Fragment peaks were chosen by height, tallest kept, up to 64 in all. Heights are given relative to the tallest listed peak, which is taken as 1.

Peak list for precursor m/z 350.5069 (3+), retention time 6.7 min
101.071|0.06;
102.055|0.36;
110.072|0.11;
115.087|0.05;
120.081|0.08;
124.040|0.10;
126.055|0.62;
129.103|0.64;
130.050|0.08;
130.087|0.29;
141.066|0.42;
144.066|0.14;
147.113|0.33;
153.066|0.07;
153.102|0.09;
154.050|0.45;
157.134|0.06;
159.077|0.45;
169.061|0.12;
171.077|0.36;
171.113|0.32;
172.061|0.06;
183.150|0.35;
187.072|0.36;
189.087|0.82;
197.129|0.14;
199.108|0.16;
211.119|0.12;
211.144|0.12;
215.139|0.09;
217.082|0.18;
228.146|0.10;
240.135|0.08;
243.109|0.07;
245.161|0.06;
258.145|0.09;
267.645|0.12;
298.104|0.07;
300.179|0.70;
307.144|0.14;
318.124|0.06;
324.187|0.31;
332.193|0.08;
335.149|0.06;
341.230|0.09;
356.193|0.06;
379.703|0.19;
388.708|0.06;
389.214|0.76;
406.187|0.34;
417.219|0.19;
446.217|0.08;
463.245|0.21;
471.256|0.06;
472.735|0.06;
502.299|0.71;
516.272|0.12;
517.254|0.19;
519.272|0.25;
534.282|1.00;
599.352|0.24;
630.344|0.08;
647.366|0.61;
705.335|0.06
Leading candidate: SEGEIARC(cam)K (confidence 99%)
Mods: carbamidomethylation on C8
Formula: C41H72N14O16S
Monoisotopic mass: 1048.4971 Da
Error: +1.6 ppm
Intensity explained: 41%
Cleavages seen: 7 of 8
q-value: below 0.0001
Source protein: Rab GDP dissociation inhibitor beta (Gdi2, Q61598)
Protein positions: 270-278
Taxon: Mus musculus
Measured neutral mass: 1048.499 Da
Stretches of unproven order: S1-E2
Interpreted peaks:
101.071|0.06 none;
102.055|0.36 imm(E);
110.072|0.11 none;
115.087|0.05 none;
120.081|0.08 none;
124.040|0.10 none;
126.055|0.62 none;
129.103|0.64 y1-H2O;
130.050|0.08 none;
130.087|0.29 y1-NH3;
141.066|0.42 none;
144.066|0.14 none;
147.113|0.33 y1;
153.066|0.07 none;
153.102|0.09 none;
154.050|0.45 none;
157.134|0.06 none;
159.077|0.45 none;
169.061|0.12 none;
171.077|0.36 none;
171.113|0.32 none;
172.061|0.06 none;
183.150|0.35 none;
187.072|0.36 none;
189.087|0.82 a2;
197.129|0.14 none;
199.108|0.16 none;
211.119|0.12 none;
211.144|0.12 none;
215.139|0.09 none;
217.082|0.18 b2;
228.146|0.10 none;
240.135|0.08 none;
243.109|0.07 none;
245.161|0.06 none;
258.145|0.09 none;
267.645|0.12 y4++;
298.104|0.07 none;
300.179|0.70 none;
307.144|0.14 y2;
318.124|0.06 none;
324.187|0.31 y5++;
332.193|0.08 none;
335.149|0.06 none;
341.230|0.09 int IAR;
356.193|0.06 none;
379.703|0.19 y6-H2O++;
388.708|0.06 y6++;
389.214|0.76 none;
406.187|0.34 none;
417.219|0.19 y7++;
446.217|0.08 y3-NH3;
463.245|0.21 y3;
471.256|0.06 none;
472.735|0.06 y8-H2O++;
502.299|0.71 none;
516.272|0.12 y4-H2O;
517.254|0.19 y4-NH3;
519.272|0.25 none;
534.282|1.00 y4;
599.352|0.24 none;
630.344|0.08 y5-NH3;
647.366|0.61 y5;
705.335|0.06 none

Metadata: Sample species: Mus musculus. The sample: fraction: SAX fraction pH 11. Digestion protease: trypsin. Fragmentation mode: HCD.